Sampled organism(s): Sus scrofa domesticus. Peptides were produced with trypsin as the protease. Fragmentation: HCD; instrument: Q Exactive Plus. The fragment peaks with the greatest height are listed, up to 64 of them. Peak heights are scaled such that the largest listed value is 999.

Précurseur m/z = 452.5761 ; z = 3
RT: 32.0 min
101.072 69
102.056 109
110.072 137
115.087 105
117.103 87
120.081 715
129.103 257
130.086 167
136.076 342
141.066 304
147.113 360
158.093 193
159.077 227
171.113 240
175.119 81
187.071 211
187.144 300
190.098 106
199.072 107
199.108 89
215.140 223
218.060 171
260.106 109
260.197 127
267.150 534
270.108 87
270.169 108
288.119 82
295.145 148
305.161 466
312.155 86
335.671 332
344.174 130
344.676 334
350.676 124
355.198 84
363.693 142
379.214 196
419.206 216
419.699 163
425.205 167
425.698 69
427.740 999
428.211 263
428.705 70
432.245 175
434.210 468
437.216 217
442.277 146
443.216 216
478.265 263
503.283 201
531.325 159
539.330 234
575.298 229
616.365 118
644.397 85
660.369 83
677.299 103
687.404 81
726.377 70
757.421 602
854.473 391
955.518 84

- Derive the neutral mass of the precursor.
  Using (m/z − 1.00728) × 3, the mass is 1354.706 Da.

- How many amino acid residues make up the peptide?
  Residues: 12.

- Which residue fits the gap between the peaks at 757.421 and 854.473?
  A residue mass of 97.053, that of proline (P), matches the observed gap of 97.052.

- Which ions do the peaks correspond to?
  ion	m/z
y1 +K	147.113
y4 +VER	531.325
y5 +E	660.369
y6 +P	757.421
y6^2	379.214
y7 +P	854.473
y7^2	427.740
y8 +T	955.518
y8^2	478.265
b2 +AD	187.071
b3 +T	288.119
y1-H2O	129.103
y1-NH3	130.086
b3-H2O	270.108
a2	159.077
internal TPPE	425.205
imm. E	102.056

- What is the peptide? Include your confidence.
  ADTLTPPEVERK - 0.99

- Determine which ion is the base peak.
  m/z 427.740 is y7^2: the last 7 residues (PPEVERK), charge 2+.

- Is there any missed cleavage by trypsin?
  1, C-terminal to R11.

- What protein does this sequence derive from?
  Septin 4 (SEPTIN4, A0A5G2QVH7), residues 382 to 393.

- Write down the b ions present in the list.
  b2 and b3.